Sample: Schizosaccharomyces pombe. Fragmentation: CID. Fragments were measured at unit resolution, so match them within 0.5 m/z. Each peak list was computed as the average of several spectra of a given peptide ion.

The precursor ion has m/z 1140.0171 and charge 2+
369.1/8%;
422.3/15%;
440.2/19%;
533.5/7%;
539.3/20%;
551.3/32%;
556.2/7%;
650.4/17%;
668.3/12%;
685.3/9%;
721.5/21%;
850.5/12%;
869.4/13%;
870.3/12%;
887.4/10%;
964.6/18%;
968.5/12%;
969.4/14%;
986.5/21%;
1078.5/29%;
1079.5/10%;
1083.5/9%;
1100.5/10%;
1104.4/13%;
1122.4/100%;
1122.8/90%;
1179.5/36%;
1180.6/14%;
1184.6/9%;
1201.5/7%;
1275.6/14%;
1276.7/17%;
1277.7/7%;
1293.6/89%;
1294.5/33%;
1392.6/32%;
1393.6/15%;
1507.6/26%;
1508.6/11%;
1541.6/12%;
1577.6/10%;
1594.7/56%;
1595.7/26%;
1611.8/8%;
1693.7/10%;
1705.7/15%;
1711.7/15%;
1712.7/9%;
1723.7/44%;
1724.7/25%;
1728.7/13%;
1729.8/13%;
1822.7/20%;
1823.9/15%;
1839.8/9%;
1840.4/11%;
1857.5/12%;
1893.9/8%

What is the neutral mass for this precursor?
2278.020 Da; that is (m/z − 1.00728) times 2.

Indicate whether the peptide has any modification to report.
No modifications to list.

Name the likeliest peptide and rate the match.
QADAAVESDVNTNNEAVESSTK
Confidence in the match: 99%
Not ruled out: nothing close

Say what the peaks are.
b(4)-NH3 = 369.1; y(4) = 422.3; b(5)-NH3 = 440.2; y(5)-H2O = 533.5; b(6)-NH3 = 539.3; y(5) = 551.3; b(6) = 556.2; y(6) = 650.4; b(7)-NH3 = 668.3; b(7) = 685.3; y(7) = 721.5; y(8) = 850.5; b(9)-H2O = 869.4; b(9) = 887.4; y(9) = 964.6; b(10)-H2O = 968.5; b(10)-NH3 = 969.4; b(10) = 986.5; y(10) = 1078.5; y(10) iso1 = 1079.5; b(11)-NH3 = 1083.5; b(11) = 1100.5; y(11) = 1179.5; y(11) iso1 = 1180.6; b(12)-NH3 = 1184.6; b(12) = 1201.5; y(12)-H2O = 1275.6; y(12) = 1293.6; y(12) iso1 = 1294.5; y(13) = 1392.6; y(13) iso1 = 1393.6; y(14) = 1507.6; y(14) iso1 = 1508.6; b(15)-NH3 = 1541.6; y(15)-NH3 = 1577.6; y(15) = 1594.7; y(15) iso1 = 1595.7; b(16)-H2O = 1611.8; y(16)-H2O = 1705.7; b(17)-NH3 = 1711.7; b(17)-NH3 iso1 = 1712.7; y(16) = 1723.7; y(16) iso1 = 1724.7; b(17) = 1728.7; b(17) iso1 = 1729.8; y(17) = 1822.7; b(18)-H2O = 1839.8; y(18) = 1893.9